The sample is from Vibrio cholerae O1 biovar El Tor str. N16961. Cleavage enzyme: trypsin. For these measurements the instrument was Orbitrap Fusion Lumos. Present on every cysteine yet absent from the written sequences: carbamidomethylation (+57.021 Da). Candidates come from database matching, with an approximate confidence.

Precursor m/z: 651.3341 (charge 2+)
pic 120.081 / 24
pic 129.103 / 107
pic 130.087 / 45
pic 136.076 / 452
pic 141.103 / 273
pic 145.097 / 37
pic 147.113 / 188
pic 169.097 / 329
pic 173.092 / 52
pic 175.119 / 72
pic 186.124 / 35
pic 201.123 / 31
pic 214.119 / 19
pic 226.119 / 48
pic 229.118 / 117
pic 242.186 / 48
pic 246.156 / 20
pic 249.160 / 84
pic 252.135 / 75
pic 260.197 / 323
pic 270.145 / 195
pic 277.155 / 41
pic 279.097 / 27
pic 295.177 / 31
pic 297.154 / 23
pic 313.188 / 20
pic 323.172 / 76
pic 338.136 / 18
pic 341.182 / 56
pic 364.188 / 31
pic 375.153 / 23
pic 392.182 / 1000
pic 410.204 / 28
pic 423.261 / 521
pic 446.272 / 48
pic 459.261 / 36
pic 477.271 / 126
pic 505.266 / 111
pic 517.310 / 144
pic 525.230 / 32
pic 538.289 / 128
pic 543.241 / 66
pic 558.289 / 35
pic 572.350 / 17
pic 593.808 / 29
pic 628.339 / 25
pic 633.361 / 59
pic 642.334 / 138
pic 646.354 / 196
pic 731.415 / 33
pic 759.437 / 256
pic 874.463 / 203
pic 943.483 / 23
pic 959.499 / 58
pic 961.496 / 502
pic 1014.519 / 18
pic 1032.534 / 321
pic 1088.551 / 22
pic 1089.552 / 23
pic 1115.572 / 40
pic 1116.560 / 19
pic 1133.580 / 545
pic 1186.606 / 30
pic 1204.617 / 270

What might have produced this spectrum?
PATASDIEASLAR
Confidence: 90%

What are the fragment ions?
ion	m/z
a2	141.103
int AT-CO	145.097
b2	169.097
int AT	173.092
y1	175.119
int SL	201.123
int DI	229.118
y2	246.156
b3-H2O	252.135
b3	270.145
a4	313.188
b4-H2O	323.172
b4	341.182
int TASD	375.153
b5-H2O	410.204
y4	446.272
y5	517.310
b6-H2O	525.230
b6	543.241
y11-H2O(2+)	558.289
y12-H2O(2+)	593.808
y6-H2O	628.339
precursor-H2O(2+)	642.334
y6	646.354
y7	759.437
y8	874.463
y9-H2O	943.483
y9	961.496
y10-H2O	1014.519
y10	1032.534
y11-H2O	1115.572
y11-NH3	1116.560
y11	1133.580
y12-H2O	1186.606
y12	1204.617